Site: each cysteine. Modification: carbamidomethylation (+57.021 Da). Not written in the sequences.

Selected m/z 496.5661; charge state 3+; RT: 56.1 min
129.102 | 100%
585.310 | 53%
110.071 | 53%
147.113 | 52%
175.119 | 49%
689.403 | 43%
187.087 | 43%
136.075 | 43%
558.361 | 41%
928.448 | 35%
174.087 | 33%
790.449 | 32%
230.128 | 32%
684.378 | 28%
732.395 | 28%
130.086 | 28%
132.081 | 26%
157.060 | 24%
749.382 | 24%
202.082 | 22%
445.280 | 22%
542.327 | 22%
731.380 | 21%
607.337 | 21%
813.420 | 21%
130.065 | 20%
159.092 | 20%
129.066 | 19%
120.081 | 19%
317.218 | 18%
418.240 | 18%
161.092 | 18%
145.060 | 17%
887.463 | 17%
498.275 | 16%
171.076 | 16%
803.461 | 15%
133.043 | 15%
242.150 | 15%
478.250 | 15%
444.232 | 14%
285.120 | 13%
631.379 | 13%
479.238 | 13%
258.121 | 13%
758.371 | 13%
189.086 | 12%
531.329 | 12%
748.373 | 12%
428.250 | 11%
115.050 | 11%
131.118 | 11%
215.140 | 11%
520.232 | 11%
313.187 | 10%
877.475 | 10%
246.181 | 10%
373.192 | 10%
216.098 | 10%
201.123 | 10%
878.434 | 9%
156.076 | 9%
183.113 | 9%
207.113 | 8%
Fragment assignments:
* 110.071 = imm. H
* 159.092 = imm. W
* 175.119 = y1+
* 230.128 = a2+
* 258.121 = b2+
* 498.275 = y4+
* 585.310 = y5+
* 684.378 = y6+
* 813.420 = y7+
* 928.448 = y8+
Leading candidate: AWSSQDEVSSHVR
P(correct): 99%
Competing matches: none
Modifications: none
Molecular formula: C62H94N20O23
Theoretical neutral mass: 1486.6801 Da
Mass error: -2.4 ppm
Bonds covered: 7 of 12
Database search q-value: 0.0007
Protein: Pleckstrin homology domain-containing family G member 3 (Plekhg3, Q4VAC9)
Protein positions: 430-442
Looks chimeric with: NSTMIQAVK (2+, m/z 496.26): y1+ 147.113, b2+ 202.082, y2+ 246.181, y3+ 317.218, y4+ 445.280, y5+ 558.361, y6+ 689.403, y7+ 790.449, y8+ 877.475

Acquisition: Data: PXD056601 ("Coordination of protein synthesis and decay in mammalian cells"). Organism: Mus musculus. The protease used was trypsin. The mass spectrometer used was Orbitrap Exploris 480, with HCD as the fragmentation method.